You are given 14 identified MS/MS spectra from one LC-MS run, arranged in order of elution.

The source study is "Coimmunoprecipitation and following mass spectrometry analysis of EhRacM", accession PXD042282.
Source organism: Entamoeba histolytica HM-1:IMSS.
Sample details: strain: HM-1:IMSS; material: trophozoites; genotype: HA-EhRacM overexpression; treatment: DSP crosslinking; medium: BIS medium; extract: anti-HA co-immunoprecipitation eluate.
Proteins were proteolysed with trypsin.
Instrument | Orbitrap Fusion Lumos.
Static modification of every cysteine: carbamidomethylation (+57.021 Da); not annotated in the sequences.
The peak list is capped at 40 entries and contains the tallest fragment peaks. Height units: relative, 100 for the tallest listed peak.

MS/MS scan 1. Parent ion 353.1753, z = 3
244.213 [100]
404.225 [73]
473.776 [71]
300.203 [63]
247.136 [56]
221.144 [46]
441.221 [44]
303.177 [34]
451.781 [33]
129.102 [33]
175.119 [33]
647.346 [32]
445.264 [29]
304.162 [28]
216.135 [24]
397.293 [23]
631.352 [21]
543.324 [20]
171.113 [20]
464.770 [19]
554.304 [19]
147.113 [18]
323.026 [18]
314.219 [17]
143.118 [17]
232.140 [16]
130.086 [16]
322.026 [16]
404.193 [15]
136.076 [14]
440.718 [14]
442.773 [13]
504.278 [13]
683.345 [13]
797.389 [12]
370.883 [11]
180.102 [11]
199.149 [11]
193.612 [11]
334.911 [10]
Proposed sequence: IM(ox)NELHER (0.90)
Calculated mass: 1056.5022 Da; Organism: Entamoeba histolytica; Measured neutral mass: 1056.504 Da
Interpreted peaks:
- 175.12: y1+
- 304.16: y2+
- 441.22: y3+
- 554.30: y4+
- 683.35: y5+
- 797.39: y6+

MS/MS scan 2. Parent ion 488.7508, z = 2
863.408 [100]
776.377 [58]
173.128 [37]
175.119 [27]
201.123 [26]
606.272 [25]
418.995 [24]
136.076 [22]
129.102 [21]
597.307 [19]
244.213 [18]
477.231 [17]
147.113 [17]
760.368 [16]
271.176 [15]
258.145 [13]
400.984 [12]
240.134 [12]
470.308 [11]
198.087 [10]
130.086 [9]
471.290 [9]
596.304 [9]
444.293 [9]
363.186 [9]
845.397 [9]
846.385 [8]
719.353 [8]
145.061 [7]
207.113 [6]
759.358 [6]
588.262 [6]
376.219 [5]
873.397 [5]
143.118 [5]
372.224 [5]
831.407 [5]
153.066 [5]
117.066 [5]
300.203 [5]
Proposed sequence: ISGIENSEK (0.99)
Calculated mass: 975.4873 Da; Organism: Entamoeba histolytica; Measured neutral mass: 975.487 Da
Interpreted peaks:
- 147.11: y1+
- 363.19: y3+
- 477.23: y4+
- 606.27: y5+
- 719.35: y6+
- 776.38: y7+
- 863.41: y8+
- 201.12: b2+
- 258.15: b3+
- 129.10: y1-H2O+
- 130.09: y1-NH3+
- 588.26: y5-H2O+
- 759.36: y7-NH3+
- 845.40: y8-H2O+
- 846.39: y8-NH3+
- 240.13: b3-H2O+
- 596.30: b6-H2O+
- 173.13: a2+
- 117.07: int SG-CO
- 145.06: int SG

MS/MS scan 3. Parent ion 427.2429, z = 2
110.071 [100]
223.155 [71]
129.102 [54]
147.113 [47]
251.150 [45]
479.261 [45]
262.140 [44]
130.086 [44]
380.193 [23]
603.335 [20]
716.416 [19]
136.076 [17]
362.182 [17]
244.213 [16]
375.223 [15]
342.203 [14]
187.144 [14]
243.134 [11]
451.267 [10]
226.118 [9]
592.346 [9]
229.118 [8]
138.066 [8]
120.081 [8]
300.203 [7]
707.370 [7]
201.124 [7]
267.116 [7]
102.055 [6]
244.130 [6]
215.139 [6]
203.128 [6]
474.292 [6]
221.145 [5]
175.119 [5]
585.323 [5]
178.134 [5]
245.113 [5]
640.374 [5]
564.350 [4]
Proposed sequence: HIEVIDK (0.99)
Calculated mass: 852.4705 Da; Organism: Entamoeba histolytica; Measured neutral mass: 852.471 Da
Interpreted peaks:
- 147.11: y1+
- 262.14: y2+
- 375.22: y3+
- 474.29: y4+
- 603.34: y5+
- 716.42: y6+
- 251.15: b2+
- 380.19: b3+
- 479.26: b4+
- 592.35: b5+
- 707.37: b6+
- 129.10: y1-H2O+
- 130.09: y1-NH3+
- 244.13: y2-H2O+
- 245.11: y2-NH3+
- 585.32: y5-H2O+
- 362.18: b3-H2O+
- 223.16: a2+
- 451.27: a4+
- 564.35: a5+
- 201.12: int EV-CO
- 215.14: int IE-CO
- 229.12: int EV
- 243.13: int IE
- 342.20: int IEV
- 102.06: Imm-E
- 110.07: Imm-H

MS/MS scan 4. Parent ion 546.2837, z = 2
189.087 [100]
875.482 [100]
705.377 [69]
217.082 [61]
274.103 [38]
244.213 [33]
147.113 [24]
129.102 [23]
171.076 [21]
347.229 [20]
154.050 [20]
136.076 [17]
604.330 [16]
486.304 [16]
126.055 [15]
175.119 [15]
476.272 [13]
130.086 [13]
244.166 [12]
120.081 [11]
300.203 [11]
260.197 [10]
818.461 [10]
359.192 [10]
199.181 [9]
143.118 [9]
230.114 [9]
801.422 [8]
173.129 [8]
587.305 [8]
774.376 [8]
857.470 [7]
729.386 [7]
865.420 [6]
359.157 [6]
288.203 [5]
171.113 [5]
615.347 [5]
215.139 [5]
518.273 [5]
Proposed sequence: SEGLTQESLK (0.99)
Calculated mass: 1090.5506 Da; Organism: Entamoeba histolytica; Measured neutral mass: 1090.553 Da
Interpreted peaks:
- 147.11: y1+
- 260.20: y2+
- 347.23: y3+
- 476.27: y4+
- 604.33: y5+
- 705.38: y6+
- 818.46: y7+
- 875.48: y8+
- 217.08: b2+
- 274.10: b3+
- 129.10: y1-H2O+
- 130.09: y1-NH3+
- 587.31: y5-NH3+
- 857.47: y8-H2O+
- 189.09: a2+
- 143.12: int GL-CO
- 171.11: int GL
- 215.14: int LT
- 230.11: int TQ
- 359.16: int TQE

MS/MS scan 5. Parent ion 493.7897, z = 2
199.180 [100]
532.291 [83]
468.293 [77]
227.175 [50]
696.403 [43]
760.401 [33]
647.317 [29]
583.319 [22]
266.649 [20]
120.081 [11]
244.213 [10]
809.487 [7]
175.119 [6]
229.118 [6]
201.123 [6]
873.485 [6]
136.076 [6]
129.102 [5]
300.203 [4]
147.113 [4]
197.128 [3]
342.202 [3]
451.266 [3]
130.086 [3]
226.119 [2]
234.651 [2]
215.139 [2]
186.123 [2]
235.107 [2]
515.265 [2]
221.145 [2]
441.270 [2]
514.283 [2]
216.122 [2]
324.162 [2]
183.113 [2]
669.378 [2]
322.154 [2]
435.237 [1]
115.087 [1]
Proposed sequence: LLIDPIM(ox)R (0.99)
Calculated mass: 985.5630 Da; Organism: Entamoeba histolytica; Measured neutral mass: 985.565 Da
Interpreted peaks:
- 175.12: y1+
- 322.15: y2+
- 435.24: y3+
- 532.29: y4+
- 266.65: y4++
- 647.32: y5+
- 324.16: y5++
- 760.40: y6+
- 873.49: y7+
- 227.18: b2+
- 468.29: y4-CH4SO+
- 514.28: y4-H2O+
- 515.27: y4-NH3+
- 234.65: y4-CH4SO++
- 583.32: y5-CH4SO+
- 696.40: y6-CH4SO+
- 809.49: y7-CH4SO+
- 199.18: a2+
- 201.12: int ID-CO
- 229.12: int ID
- 342.20: int LID

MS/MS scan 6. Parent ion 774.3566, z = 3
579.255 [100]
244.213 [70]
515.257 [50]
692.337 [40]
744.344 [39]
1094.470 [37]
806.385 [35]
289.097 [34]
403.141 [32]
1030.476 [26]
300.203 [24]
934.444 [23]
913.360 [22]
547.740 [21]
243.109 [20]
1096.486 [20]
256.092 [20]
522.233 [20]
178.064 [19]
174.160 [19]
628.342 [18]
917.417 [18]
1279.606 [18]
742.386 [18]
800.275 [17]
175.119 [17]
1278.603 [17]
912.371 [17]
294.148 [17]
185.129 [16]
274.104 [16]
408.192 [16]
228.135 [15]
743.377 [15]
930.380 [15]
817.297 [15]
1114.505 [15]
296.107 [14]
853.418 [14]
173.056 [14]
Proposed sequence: GDTEGDNQLIAICQNIGNNM(ox)K (0.99)
Calculated mass: 2320.0424 Da; Organism: Entamoeba histolytica; Measured neutral mass: 2320.048 Da
Interpreted peaks:
- 294.15: y2+
- 408.19: y3+
- 522.23: y4+
- 579.26: y5+
- 692.34: y6+
- 806.39: y7+
- 934.44: y8+
- 1094.47: y9+
- 547.74: y9++
- 1278.60: y11+
- 173.06: b2+
- 274.10: b3+
- 403.14: b4+
- 817.30: b8+
- 930.38: b9+
- 1114.51: b11+
- 515.26: y5-CH4SO+
- 628.34: y6-CH4SO+
- 742.39: y7-CH4SO+
- 917.42: y8-NH3+
- 1030.48: y9-CH4SO+
- 256.09: b3-H2O+
- 800.28: b8-NH3+
- 912.37: b9-H2O+
- 913.36: b9-NH3+
- 1096.49: b11-H2O+
- 185.13: int IA
- 228.14: int NI
- 243.11: int NQ
- 289.10: int CQ
- 1279.61: y11+ iso1

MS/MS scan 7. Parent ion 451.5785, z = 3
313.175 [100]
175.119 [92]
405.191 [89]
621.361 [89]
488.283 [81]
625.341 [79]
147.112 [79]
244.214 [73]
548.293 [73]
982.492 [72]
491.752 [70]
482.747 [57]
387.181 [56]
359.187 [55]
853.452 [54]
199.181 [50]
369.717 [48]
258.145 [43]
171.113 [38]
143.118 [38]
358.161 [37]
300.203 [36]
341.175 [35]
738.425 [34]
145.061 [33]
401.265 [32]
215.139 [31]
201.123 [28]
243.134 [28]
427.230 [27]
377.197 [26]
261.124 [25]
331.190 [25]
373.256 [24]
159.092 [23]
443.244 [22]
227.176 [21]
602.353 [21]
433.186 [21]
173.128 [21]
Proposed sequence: SGLIEDLHDVVR (0.99)
Calculated mass: 1351.7096 Da; Organism: Entamoeba histolytica; Measured neutral mass: 1351.714 Da
Interpreted peaks:
- 175.12: y1+
- 373.26: y3+
- 488.28: y4+
- 625.34: y5+
- 313.18: y5++
- 738.43: y6+
- 369.72: y6++
- 853.45: y7+
- 427.23: y7++
- 982.49: y8+
- 491.75: y8++
- 548.29: y9++
- 145.06: b2+
- 258.15: b3+
- 482.75: y8-H2O++
- 143.12: int GL-CO
- 171.11: int GL
- 199.18: int LI-CO
- 215.14: int IE-CO
- 227.18: int LI
- 243.13: int IE
- 358.16: int IED

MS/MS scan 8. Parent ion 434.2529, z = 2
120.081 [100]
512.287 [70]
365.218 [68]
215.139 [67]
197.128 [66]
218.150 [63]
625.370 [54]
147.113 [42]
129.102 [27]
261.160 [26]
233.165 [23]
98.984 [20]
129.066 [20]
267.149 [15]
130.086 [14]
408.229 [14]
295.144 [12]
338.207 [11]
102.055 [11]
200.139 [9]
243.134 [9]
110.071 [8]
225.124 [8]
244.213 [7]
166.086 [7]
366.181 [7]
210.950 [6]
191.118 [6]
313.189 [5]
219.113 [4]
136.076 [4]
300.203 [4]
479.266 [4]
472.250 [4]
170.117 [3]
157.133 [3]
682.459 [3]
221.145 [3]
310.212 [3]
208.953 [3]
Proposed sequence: EILFFAK (0.90) / ELLFFAK (0.05)
These differ only by I and L, which have the same mass.
Calculated mass: 866.4902 Da; Measured neutral mass: 866.491 Da
Interpreted peaks, assuming the first:
- 147.11: y1+
- 218.15: y2+
- 365.22: y3+
- 512.29: y4+
- 625.37: y5+
- 313.19: y5++
- 243.13: b2+
- 129.10: y1-H2O+
- 130.09: y1-NH3+
- 200.14: y2-H2O+
- 225.12: b2-H2O+
- 338.21: b3-H2O+
- 102.06: a1+
- 215.14: a2+
- 191.12: int FA-CO
- 219.11: int FA
- 233.17: int LF-CO
- 261.16: int LF
- 267.15: int FF-CO
- 295.14: int FF
- 366.18: int FFA
- 408.23: int LFF
- 479.27: int LFFA
- 120.08: Imm-F

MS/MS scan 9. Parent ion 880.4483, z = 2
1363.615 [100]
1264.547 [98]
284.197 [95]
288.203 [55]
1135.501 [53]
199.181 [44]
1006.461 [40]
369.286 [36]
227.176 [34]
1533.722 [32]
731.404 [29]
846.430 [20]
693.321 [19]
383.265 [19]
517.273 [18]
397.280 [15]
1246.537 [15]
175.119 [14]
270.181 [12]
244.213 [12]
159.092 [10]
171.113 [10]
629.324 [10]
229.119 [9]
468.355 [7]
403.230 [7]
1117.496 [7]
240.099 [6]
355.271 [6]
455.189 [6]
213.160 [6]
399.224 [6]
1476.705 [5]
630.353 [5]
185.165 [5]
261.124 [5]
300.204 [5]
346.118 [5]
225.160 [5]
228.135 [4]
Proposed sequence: LLGIVEECDTINDLR (0.99)
Calculated mass: 1758.8822 Da; Organism: Entamoeba histolytica; Measured neutral mass: 1758.882 Da
Interpreted peaks:
- 175.12: y1+
- 288.20: y2+
- 403.23: y3+
- 517.27: y4+
- 630.35: y5+
- 731.40: y6+
- 846.43: y7+
- 1006.46: y8+
- 1135.50: y9+
- 1264.55: y10+
- 1363.62: y11+
- 1476.71: y12+
- 1533.72: y13+
- 227.18: b2+
- 284.20: b3+
- 397.28: b4+
- 1117.50: y9-H2O+
- 1246.54: y10-H2O+
- 199.18: a2+
- 369.29: a4+
- 171.11: int LG
- 185.17: int IV-CO
- 213.16: int IV
- 228.14: int IN
- 229.12: int VE
- 270.18: int GIV
- 383.27: int LGIV
- 399.22: int GIVE

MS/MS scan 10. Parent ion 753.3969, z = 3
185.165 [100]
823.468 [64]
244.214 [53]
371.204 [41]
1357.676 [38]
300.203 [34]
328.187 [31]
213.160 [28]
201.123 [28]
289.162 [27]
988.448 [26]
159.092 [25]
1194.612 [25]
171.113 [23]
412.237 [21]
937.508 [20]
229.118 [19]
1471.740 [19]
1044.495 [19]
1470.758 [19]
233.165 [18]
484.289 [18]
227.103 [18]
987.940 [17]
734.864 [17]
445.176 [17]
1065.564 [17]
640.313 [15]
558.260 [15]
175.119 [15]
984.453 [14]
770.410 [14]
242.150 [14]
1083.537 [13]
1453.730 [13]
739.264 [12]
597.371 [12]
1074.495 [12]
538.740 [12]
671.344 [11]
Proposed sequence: VIDLM(ox)SLLYEQNPELISHK (0.99)
Calculated mass: 2257.1664 Da; Organism: Entamoeba histolytica; Measured neutral mass: 2257.169 Da
Interpreted peaks:
- 371.20: y3+
- 484.29: y4+
- 597.37: y5+
- 823.47: y7+
- 412.24: y7++
- 937.51: y8+
- 1065.56: y9+
- 1194.61: y10+
- 1357.68: y11+
- 1470.76: y12+
- 213.16: b2+
- 328.19: b3+
- 1453.73: y12-NH3+
- 770.41: b7-H2O+
- 185.17: a2+
- 201.12: int SL
- 227.10: int PE
- 229.12: int ID

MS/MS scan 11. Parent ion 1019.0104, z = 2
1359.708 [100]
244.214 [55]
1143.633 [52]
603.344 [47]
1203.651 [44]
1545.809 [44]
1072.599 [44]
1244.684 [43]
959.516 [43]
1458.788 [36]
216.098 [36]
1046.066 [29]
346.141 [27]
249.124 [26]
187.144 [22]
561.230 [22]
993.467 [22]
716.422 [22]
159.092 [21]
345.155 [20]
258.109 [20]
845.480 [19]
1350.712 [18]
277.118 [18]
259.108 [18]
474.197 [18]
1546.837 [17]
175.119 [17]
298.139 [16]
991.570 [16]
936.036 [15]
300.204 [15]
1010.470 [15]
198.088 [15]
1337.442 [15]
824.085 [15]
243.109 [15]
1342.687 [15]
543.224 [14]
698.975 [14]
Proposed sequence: EFSQSVDTALNEINQTLK (0.99)
Calculated mass: 2036.0062 Da; Organism: Entamoeba histolytica; Measured neutral mass: 2036.006 Da
Interpreted peaks:
- 603.34: y5+
- 716.42: y6+
- 845.48: y7+
- 959.52: y8+
- 1072.60: y9+
- 1143.63: y10+
- 1244.68: y11+
- 1359.71: y12+
- 1458.79: y13+
- 1545.81: y14+
- 277.12: b2+
- 1342.69: y12-NH3+
- 259.11: b2-H2O+
- 346.14: b3-H2O+
- 474.20: b4-H2O+
- 561.23: b5-H2O+
- 249.12: a2+
- 198.09: int SQ-H2O
- 216.10: int SQ
- 243.11: int NQ

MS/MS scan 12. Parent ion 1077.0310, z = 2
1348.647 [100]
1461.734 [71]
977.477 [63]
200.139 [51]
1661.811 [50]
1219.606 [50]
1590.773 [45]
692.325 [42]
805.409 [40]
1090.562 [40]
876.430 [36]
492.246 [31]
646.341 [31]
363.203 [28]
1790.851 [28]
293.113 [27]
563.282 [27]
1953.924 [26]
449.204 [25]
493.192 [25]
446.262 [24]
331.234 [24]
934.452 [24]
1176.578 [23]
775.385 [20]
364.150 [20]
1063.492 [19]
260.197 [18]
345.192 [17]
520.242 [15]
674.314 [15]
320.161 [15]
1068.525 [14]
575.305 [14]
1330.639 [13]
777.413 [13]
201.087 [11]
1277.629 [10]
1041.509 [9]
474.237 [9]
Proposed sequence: AKYEAEIEELTTEAEDALK (0.99)
Calculated mass: 2152.0423 Da; Organism: Entamoeba histolytica; Measured neutral mass: 2152.047 Da
Interpreted peaks:
- 260.20: y2+
- 331.23: y3+
- 446.26: y4+
- 575.31: y5+
- 646.34: y6+
- 775.39: y7+
- 876.43: y8+
- 977.48: y9+
- 1090.56: y10+
- 1219.61: y11+
- 1348.65: y12+
- 1461.73: y13+
- 1590.77: y14+
- 1661.81: y15+
- 1790.85: y16+
- 1953.92: y17+
- 1041.51: y18++
- 200.14: b2+
- 363.20: b3+
- 492.25: b4+
- 563.28: b5+
- 692.33: b6+
- 805.41: b7+
- 934.45: b8+
- 1063.49: b9+
- 1176.58: b10+
- 1277.63: b11+
- 1330.64: y12-H2O+
- 345.19: b3-H2O+
- 474.24: b4-H2O+
- 674.31: b6-H2O+
- 777.41: a7+
- 1068.53: precursor-NH3++
- 201.09: int EA
- 293.11: int YE
- 364.15: int YEA
- 493.19: int YEAE

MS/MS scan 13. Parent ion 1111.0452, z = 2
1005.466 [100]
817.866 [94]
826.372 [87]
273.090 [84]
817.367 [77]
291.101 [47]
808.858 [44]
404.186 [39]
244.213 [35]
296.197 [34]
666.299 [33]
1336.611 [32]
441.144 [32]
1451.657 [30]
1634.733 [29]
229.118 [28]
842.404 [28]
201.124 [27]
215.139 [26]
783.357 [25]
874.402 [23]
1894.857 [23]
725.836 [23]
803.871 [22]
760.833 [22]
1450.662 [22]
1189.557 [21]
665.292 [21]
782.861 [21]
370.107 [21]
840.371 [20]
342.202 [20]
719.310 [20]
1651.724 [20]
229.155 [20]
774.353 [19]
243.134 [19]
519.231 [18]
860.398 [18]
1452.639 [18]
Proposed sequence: LTVEDFHYPSFNNSIEVIP (0.99)
Calculated mass: 2220.0739 Da; Organism: Entamoeba histolytica; Measured neutral mass: 2220.076 Da
Interpreted peaks:
- 229.16: y2+
- 215.14: b2+
- 842.40: b7+
- 1005.47: b8+
- 1189.56: b10+
- 1336.61: b11+
- 1450.66: b12+
- 725.84: b12++
- 782.86: b13++
- 1651.72: b14+
- 826.37: b14++
- 296.20: b3-H2O+
- 774.35: b13-NH3++
- 817.37: b14-H2O++
- 817.87: b14-NH3++
- 874.40: b15-NH3++
- 201.12: int TV
- 229.12: int VE
- 243.13: int IE
- 342.20: int IEV
- 783.36: b13++ iso1
- 1451.66: b12+ iso1

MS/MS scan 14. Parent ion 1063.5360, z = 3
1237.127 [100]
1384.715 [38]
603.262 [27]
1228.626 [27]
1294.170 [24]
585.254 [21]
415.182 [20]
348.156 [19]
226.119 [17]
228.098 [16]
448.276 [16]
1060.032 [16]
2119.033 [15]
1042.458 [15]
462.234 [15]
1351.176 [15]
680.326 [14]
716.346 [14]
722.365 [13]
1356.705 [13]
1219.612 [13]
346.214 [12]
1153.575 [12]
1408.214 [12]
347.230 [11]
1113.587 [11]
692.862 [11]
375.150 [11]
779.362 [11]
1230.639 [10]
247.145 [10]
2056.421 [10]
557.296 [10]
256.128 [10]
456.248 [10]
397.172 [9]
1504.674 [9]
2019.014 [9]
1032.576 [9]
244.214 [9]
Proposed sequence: STGELDIPASVTTSTGDSIKDYFNQITSIK (0.90)
Calculated mass: 3187.5772 Da; Organism: Entamoeba histolytica; Measured neutral mass: 3187.586 Da
Interpreted peaks:
- 347.23: y3+
- 448.28: y4+
- 1113.59: y9+
- 557.30: y9++
- 1228.63: y10+
- 1356.71: y11+
- 2119.03: y19+
- 1060.03: y19++
- 1237.13: y23++
- 1351.18: y25++
- 375.15: b4+
- 603.26: b6+
- 716.35: b7+
- 228.10: b3-H2O+
- 585.25: b6-H2O+
- 1153.58: b12-H2O+
- 256.13: int PAS
- 415.18: int GELD
- 456.25: int PASVT